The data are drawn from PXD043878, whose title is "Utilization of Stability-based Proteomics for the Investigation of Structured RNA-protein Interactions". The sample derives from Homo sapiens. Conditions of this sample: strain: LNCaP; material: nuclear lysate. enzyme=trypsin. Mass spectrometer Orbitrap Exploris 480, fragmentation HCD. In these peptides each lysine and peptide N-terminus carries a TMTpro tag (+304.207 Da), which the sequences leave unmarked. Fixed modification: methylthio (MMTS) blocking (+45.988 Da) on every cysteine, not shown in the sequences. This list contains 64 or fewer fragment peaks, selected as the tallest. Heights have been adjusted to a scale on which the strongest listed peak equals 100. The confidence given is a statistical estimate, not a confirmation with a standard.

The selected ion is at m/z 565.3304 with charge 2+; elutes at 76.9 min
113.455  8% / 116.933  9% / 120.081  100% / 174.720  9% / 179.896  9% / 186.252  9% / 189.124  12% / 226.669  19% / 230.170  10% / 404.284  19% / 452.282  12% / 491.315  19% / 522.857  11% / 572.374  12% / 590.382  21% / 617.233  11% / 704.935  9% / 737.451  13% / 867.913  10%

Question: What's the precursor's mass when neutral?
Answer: M = (m/z − 1.00728) × 2 = 1128.646 Da.

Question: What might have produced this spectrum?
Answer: VSVFFGGL
Confidence in the match: 0.99

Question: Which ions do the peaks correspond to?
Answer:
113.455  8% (none) / 116.933  9% (none) / 120.081  100% (imm. F) / 174.720  9% (none) / 179.896  9% (none) / 186.252  9% (none) / 189.124  12% (y(2)) / 226.669  19% (none) / 230.170  10% (none) / 404.284  19% (b(1)) / 452.282  12% (none) / 491.315  19% (b(2)) / 522.857  11% (none) / 572.374  12% (b(3)-H2O) / 590.382  21% (b(3)) / 617.233  11% (none) / 704.935  9% (none) / 737.451  13% (b(4)) / 867.913  10% (none)

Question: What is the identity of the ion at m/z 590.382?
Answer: That's b(3) at m/z 590.382, in other words the first 3 residues (VSV), charge 1+.

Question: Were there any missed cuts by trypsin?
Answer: None.

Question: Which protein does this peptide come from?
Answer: ATP-dependent RNA helicase DDX39A (DDX39A, O00148), residues 144 to 151.

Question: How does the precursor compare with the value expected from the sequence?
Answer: Calculated m/z: 565.3325; error: -3.7 ppm.